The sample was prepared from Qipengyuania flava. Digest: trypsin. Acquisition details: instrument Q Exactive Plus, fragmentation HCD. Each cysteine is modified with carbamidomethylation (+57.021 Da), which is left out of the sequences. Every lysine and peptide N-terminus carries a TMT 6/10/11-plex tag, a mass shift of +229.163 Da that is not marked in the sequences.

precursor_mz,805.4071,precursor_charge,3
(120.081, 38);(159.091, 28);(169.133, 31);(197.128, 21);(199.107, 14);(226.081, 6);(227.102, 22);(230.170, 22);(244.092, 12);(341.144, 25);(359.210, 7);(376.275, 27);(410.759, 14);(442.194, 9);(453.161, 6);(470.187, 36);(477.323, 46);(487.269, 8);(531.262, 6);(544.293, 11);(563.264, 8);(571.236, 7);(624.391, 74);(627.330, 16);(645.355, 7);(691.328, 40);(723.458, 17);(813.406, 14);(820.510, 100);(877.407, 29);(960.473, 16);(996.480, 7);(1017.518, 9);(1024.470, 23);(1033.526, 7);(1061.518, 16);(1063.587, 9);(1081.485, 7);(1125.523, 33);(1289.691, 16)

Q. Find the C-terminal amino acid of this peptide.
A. It is lysine (K).

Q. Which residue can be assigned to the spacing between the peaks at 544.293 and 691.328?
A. A difference of 147.035 is observed; it matches methionine (M) with oxidation, residue mass 147.035.

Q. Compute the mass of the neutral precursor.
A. Applying (m/z − 1.00728) × 3 yields 2413.199 Da.

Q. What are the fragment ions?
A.
y1 +K 376.28
y2 +T 477.32
y3 +F 624.39
y4 +V 723.46
y5 +P 820.51
y5 2+ 410.76
y7 +NE 1063.59
y9 +PE 1289.69
y9 2+ 645.36
b1 +E 359.21
b2 +Q 487.27
b3 +G 544.29
b4 +M[+15.9949] 691.33
b5 +W 877.41
b6 +F 1024.47
b7 +T 1125.52
b4-CH4SO 627.33
b5-CH4SO 813.41
b6-CH4SO 960.47
b7-CH4SO 1061.52
a6 996.48
int. PV-CO 169.13
int. PV 197.13
int. TP 199.11
int. EN-H2O 226.08
int. PE 227.10
int. EN 244.09
int. PEN 341.14
int. TPEN 442.19
int. PENE 470.19
imm. F 120.08
imm. W 159.09
whole tag 230.17

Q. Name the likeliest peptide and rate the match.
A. {"EQGM[+15.9949]WFTPENEPVFTK": "99%"}

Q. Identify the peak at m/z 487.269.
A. m/z 487.269 = b2; the first 2 residues (EQ), charge 1+.

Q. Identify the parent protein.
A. Aconitate hydratase (acnA, A0A5P6N9M9), residues 350 to 365; the same sequence is also encoded elsewhere (other genes: 1).